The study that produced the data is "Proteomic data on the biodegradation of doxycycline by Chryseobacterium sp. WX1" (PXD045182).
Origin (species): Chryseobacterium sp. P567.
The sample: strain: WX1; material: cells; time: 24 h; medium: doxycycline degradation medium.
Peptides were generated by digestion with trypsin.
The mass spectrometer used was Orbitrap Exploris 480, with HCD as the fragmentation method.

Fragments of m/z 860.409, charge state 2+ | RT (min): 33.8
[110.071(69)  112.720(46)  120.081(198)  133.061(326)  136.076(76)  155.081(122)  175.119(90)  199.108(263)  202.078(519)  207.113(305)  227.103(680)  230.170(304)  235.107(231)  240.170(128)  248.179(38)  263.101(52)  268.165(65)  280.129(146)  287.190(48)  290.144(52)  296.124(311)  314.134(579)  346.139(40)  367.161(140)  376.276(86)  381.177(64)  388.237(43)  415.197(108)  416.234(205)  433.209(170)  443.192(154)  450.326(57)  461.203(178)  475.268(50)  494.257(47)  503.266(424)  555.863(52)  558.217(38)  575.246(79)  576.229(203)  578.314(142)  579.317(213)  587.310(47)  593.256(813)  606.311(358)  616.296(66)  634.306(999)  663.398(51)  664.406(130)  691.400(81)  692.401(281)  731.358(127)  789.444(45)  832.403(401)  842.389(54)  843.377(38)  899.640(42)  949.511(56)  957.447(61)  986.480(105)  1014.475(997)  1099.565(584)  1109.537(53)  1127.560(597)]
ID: [TMT6plex]-GESMPEPGIPESFN [98%]
Mods: a TMT 6/10/11-plex tag on the N-terminus
Calculated mass: 1718.8024 Da
Matched intensity: 75%
Bonds covered: 11 of 13
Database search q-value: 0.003
Measured neutral mass: 1718.803 Da
Order taken from the database: E6-P7, P10-E11
Assignments:
imm. F 120.081
y1 133.061
internal PG 155.081
internal PE-CO 199.108
internal SF-CO 207.113
internal PE 227.103
tag ion 230.170
internal SF 235.107
y2-NH3 263.101
internal PGI 268.165
y2 280.129
b1 287.190
internal PES-H2O 296.124
internal PES 314.134
y3 367.161
internal PEPG 381.177
a2 388.237
b2 416.234
internal PESF 461.203
a3 475.268
internal PEPGI 494.257
b3 503.266
y5-H2O 575.246
y5-NH3 576.229
y5 593.256
a4 606.311
b4-H2O 616.296
b4 634.306
b5 731.358
b6-H2O 842.389
b7 957.447
a8 986.480
b8 1014.475
a9 1099.565
b9 1127.560